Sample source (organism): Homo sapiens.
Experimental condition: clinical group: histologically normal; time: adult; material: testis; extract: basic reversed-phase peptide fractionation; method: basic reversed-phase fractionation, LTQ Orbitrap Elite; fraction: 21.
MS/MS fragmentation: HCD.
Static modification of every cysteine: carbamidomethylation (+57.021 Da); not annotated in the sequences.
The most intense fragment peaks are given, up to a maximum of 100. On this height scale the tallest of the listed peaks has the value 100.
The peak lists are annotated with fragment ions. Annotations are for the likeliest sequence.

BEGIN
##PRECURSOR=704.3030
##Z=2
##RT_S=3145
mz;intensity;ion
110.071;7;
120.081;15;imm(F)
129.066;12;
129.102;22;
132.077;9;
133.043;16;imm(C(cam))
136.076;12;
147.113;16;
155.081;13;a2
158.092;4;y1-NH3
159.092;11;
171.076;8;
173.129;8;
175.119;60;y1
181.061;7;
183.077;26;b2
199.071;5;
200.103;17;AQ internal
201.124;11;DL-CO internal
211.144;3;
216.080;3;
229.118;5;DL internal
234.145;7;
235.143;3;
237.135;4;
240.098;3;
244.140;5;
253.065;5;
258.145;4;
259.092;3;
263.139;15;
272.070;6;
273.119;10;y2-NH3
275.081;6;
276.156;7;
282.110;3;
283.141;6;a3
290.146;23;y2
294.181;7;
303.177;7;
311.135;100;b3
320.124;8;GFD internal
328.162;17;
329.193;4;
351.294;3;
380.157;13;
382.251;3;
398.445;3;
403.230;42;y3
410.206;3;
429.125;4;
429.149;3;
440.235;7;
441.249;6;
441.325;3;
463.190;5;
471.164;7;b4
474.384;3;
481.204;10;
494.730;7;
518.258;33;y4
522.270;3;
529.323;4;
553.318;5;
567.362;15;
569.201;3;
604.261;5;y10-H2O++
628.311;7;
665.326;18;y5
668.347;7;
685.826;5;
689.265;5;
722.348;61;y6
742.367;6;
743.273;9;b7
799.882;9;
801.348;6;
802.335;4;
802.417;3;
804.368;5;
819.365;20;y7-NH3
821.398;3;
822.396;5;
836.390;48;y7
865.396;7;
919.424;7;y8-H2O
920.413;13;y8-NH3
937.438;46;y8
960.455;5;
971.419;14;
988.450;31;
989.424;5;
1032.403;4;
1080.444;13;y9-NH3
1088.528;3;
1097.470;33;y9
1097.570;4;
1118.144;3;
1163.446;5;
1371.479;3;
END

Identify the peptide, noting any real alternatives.
- [Gln->pyro-Glu]-QAQCTNGFDLDR: 0.99

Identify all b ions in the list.
b2, b3, b4 and b7.

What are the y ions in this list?
y1, y2, y3, y4, y5, y6, y7, y8 and y9.